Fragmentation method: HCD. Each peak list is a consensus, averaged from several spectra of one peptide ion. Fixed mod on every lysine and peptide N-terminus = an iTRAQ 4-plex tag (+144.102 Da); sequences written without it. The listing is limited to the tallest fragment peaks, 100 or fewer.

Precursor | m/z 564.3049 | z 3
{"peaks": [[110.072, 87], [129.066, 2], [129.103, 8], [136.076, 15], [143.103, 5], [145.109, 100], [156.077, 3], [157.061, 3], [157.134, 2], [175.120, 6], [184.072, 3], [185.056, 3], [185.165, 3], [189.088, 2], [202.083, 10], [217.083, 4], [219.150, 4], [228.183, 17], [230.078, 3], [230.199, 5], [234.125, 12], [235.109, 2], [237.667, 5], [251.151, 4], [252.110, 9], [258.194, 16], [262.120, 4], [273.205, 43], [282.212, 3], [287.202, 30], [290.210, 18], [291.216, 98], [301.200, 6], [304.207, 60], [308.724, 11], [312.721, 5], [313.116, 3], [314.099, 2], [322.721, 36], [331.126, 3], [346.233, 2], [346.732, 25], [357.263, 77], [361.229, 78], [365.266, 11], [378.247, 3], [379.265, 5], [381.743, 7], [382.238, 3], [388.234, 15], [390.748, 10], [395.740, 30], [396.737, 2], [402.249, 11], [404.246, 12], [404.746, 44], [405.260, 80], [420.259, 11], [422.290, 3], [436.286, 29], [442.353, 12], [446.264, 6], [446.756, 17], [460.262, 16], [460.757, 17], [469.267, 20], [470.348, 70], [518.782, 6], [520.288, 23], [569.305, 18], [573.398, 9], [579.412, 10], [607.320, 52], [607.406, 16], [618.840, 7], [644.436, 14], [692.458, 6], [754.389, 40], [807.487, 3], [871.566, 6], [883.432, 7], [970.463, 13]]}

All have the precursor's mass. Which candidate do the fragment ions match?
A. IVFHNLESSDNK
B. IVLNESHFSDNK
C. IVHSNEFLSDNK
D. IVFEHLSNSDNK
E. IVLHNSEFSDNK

Answer: E
Matches among the b and y ions: 6 for A, 9 for B, 6 for C, 6 for D and 15 for E.

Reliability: 99%
Ion assignments:
- immonium H, 110.072
- tag ion, 145.109
- int NS-H2O, 184.072
- int SE-CO, 189.088
- int NS, 202.083
- int SE, 217.083
- int DN, 230.078
- a1+, 230.199
- int FS, 235.109
- int LH, 251.151
- int HN, 252.110
- b1+, 258.194
- y1-H2O+, 273.205
- y1+, 291.216
- b4++, 304.207
- int NSE-H2O, 313.116
- int NSE, 331.126
- b2+, 357.263
- b5++, 361.229
- y2-NH3+, 388.234
- b6-H2O++, 395.740
- b6++, 404.746
- y2+, 405.260
- a3+, 442.353
- b7-H2O++, 460.262
- b7-NH3++, 460.757
- b7++, 469.267
- b3+, 470.348
- y3+, 520.288
- a4+, 579.412
- y4+, 607.320
- b4+, 607.406
- y5+, 754.389
- y6+, 883.432
- y7+, 970.463